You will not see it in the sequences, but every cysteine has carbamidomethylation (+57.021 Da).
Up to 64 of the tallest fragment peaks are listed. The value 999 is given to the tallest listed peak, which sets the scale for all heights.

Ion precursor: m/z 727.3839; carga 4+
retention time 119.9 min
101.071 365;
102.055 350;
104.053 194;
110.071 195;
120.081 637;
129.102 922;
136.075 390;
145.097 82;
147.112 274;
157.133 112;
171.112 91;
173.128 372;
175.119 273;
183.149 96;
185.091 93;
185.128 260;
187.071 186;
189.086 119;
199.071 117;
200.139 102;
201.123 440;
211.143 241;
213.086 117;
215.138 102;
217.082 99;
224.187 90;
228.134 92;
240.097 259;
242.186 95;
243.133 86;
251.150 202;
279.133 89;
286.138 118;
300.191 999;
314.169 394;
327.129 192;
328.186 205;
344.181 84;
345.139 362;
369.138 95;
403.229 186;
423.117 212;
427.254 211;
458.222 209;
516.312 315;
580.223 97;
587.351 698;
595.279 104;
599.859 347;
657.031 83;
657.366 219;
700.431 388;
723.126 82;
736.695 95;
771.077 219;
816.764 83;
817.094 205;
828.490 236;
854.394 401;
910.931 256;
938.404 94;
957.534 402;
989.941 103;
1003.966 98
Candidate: DTQLHLDDALRGQEDLKEQLAIVER as its M+1 isotope
P(correct): 90%
Chemical formula: C123H205N37O44
Calculated mass: 2904.4941 Da
Intensity explained: 42%
Backbone bonds with an ion: 14 of 24
Protein match: Myosin-3 (MYH3, P11055)
Location: 1653-1677
Taxon: Homo sapiens
Observed mass: 2905.506 Da (M+1 peak)
Residues the ladder does not order: D1-T2, L6-E14, V23-E24
Marked peaks:
101.071,imm. Q
102.055,imm. E
110.071,imm. H
175.119,y1
189.086,a2
199.071,b2-H2O
217.082,b2
327.129,b3-H2O
345.139,b3
403.229,y3
458.222,b4
516.312,y4
587.351,y5
595.279,b5
599.859,y10++
657.366,y11++
700.431,y6
771.077,y20+++
816.764,y21+++
817.094,y21+++ isotope
828.490,y7
854.394,b15++
910.931,b16++
957.534,y8

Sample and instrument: Origin (species): Homo sapiens. Sample conditions: method: strong cation exchange fractionation; extract: strong cation exchange peptide fraction; fraction: SCX fraction 2. Proteins were proteolysed with trypsin. Tandem mass spectra were obtained by HCD.